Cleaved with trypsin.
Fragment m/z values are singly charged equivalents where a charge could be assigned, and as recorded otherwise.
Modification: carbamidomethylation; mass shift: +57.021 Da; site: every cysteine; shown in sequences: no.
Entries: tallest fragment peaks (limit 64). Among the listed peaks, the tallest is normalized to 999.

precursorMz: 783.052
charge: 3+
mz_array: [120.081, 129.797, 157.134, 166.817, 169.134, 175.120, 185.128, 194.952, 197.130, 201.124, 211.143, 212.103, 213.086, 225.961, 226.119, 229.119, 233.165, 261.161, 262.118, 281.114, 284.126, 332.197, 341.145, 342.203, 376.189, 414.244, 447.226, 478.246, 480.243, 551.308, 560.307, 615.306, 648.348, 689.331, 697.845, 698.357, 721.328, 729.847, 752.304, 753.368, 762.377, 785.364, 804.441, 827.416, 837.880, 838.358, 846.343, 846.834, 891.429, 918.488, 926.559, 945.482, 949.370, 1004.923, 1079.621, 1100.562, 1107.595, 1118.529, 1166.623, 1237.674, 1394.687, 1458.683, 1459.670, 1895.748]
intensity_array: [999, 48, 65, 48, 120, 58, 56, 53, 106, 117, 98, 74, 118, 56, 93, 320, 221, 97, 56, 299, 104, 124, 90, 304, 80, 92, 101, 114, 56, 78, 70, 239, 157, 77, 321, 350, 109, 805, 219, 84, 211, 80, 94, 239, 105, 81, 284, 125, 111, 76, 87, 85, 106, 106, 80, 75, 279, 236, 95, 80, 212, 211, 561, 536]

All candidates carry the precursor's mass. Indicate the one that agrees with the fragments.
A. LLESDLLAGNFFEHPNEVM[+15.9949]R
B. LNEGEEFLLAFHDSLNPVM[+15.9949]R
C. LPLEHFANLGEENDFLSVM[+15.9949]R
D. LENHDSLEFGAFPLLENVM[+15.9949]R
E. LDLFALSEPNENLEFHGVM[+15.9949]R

E, peptide LDLFALSEPNENLEFHGVM[+15.9949]R. Match counts for b and y ions: 1 for A, 1 for B, 2 for C, 1 for D and 12 for E.

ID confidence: near certain
Matched peaks: 175.120 [y1], 478.246 [y4], 615.306 [y5], 762.377 [y6], 1118.529 [y9], 1458.683 [y12], 729.847 [y12 2+], 837.880 [y14 2+], 229.119 [b2], 342.203 [b3], 560.307 [b5], 1100.562 [b10], 414.244 [y4-CH4SO], 551.308 [y5-CH4SO], 827.416 [y7-CH4SO], 1394.687 [y12-CH4SO], 697.845 [y12-CH4SO 2+], 721.328 [y12-NH3 2+], 785.364 [y13-H2O 2+], 201.124 [a2], 332.197 [int. LFA], 341.145 [int. EPN], 376.189 [int. DLF], 447.226 [int. DLFA], 120.081 [F immonium]